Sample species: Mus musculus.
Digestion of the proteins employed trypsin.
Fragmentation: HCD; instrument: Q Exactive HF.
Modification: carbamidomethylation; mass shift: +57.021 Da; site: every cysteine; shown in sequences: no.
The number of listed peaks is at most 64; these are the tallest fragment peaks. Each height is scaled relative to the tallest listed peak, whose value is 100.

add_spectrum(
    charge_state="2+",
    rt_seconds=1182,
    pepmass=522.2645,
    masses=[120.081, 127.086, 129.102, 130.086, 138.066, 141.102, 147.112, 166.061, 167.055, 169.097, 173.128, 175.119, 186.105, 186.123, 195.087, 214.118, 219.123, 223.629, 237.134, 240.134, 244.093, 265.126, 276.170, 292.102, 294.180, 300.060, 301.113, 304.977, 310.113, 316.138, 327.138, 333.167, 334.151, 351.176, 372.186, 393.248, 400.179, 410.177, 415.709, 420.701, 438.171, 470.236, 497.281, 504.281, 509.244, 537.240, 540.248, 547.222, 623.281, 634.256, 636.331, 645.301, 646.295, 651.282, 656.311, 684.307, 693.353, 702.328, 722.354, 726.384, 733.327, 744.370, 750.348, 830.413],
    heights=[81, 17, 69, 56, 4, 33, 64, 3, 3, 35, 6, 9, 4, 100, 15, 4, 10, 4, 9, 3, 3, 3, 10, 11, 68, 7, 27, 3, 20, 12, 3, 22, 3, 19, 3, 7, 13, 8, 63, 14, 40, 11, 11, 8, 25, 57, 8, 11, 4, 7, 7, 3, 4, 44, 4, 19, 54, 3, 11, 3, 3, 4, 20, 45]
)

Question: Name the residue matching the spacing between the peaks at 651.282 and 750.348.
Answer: The observed gap, 99.066, agrees with the residue mass of valine (V), 99.068.

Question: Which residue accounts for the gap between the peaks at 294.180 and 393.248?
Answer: Gap: 99.068 | Match: valine (V) | Residue mass: 99.068

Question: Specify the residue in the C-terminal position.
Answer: Lysine (K).

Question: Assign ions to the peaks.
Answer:
y1 +K: 147.112
y2 +F: 294.180
y3 +V: 393.248
y5 +DQ: 636.331
y6 +G: 693.353
y7 +H: 830.413
y7(2+): 415.709
b2 +NV: 214.118
b3 +H: 351.176
b6 +GDQ: 651.282
b7 +V: 750.348
y1-H2O: 129.102
y1-NH3: 130.086
y2-H2O: 276.170
y4-NH3: 504.281
b3-H2O: 333.167
b3-NH3: 334.151
b6-NH3: 634.256
b7-NH3: 733.327
a2: 186.123
a7: 722.354
internal HG: 195.087
internal VH: 237.134
internal DQ: 244.093
internal GDQ: 301.113
internal HGD: 310.113
internal GDQV: 400.179
internal HGDQ: 438.171
immonium F: 120.081

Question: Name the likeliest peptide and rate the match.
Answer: {"NVHGDQVFK": "99%"}

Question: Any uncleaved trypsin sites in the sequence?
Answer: It has none.

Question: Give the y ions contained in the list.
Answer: y1, y2, y3, y5, y6 and y7.